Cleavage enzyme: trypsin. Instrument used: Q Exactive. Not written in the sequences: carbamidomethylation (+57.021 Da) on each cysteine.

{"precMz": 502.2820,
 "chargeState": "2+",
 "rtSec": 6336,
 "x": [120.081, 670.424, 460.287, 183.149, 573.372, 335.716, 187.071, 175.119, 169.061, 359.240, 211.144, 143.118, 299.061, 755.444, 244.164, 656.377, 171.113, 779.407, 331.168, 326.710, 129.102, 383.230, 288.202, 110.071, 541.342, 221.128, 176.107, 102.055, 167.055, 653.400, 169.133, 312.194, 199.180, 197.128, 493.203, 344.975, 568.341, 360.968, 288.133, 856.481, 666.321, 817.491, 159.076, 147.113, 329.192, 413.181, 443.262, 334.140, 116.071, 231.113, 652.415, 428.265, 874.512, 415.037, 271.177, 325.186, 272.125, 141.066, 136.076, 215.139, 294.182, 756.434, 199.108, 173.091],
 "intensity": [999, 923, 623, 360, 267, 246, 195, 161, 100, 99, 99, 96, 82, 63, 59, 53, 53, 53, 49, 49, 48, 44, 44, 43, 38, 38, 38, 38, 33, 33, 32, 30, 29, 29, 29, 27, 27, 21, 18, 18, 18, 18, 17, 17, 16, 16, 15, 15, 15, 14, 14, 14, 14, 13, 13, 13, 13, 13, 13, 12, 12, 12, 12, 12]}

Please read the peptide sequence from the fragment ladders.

Precursor (2+) at m/z 502.2820: neutral mass 1002.549 Da.

y-ion ladder, read starting at the C-terminus, from H2O plus a proton (19.018):
y1 175.119: +156.101 = R
y2 288.202: +113.083 = L/I
y3 359.240: +71.038 = A
y4 460.287: +101.047 = T
y5 573.372: +113.085 = L/I
y6 670.424: +97.052 = P
y7 817.491: +147.067 = F
y8 874.512: +57.021 = G
From the end of the y ladder to the whole peptide (MH+): 129.04 = E

Series: b; read from: N-terminus; start: a proton (1.007):
b? 187.071: +186.064 = maybe W, or A + D, or E + G; order not shown
b? 334.140: +147.069 = F

The match is EGFPITAIR (calculated mass 1002.550 Da). The mass differences alone cannot distinguish L from I.

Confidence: 0.99
Annotated peaks:
a1+: 102.055
imm(F): 120.081
a2+: 159.076
b2-H2O+: 169.061
TA internal: 173.091
y1+: 175.119
PI-CO internal: 183.149
b2+: 187.071
IT-H2O internal: 197.128
PI internal: 211.144
IT internal: 215.139
y2-NH3+: 271.177
y2+: 288.202
PIT-H2O internal: 294.182
PIT internal: 312.194
y6-H2O++: 326.710
b3+: 334.140
y6++: 335.716
y3+: 359.240
PITA internal: 383.230
b4-H2O+: 413.181
y4-NH3+: 443.262
y4+: 460.287
y5+: 573.372
y6-H2O+: 652.415
y6-NH3+: 653.400
y6+: 670.424
y7+: 817.491
y8+: 874.512